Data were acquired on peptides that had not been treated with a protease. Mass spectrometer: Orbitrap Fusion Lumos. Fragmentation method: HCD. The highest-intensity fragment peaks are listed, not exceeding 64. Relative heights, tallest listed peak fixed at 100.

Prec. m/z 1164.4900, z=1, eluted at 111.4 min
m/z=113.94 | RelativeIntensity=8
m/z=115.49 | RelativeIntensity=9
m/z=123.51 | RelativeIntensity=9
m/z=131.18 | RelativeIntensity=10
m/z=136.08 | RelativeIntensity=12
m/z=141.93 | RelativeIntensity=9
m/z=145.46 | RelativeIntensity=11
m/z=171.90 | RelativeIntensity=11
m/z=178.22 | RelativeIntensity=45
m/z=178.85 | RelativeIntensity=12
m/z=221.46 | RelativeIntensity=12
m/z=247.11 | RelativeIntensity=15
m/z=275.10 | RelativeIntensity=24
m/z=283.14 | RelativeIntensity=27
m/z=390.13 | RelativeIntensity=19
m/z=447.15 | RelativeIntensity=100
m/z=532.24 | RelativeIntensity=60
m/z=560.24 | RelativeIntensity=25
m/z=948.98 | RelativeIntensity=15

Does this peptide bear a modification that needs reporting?
Yes, report cyclisation to pyroglutamate on the N-terminus.

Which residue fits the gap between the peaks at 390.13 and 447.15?
Taking the difference yields 57.02, in agreement with glycine (G), residue mass 57.02.

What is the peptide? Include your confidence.
(-17.03)-QYDGIFYEF (98%)

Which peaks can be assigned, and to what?
| m/z | ion |
|---|---|
| 136.08 | immonium Y |
| 247.11 | a2 |
| 275.10 | b2 |
| 390.13 | b3 |
| 447.15 | b4 |
| 532.24 | a5 |
| 560.24 | b5 |

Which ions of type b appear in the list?
b2, b3, b4 and b5.

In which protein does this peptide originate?
Protein NipSnap homolog 3A (NIPSNAP3A, Q9UFN0), residues 31 to 39.

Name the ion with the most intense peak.
mz=447.15; ion=b4; description=the first 4 residues (QYDG), charge 1+

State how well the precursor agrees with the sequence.
The mass error is +1.4 ppm, as the calculated m/z is 1164.4884.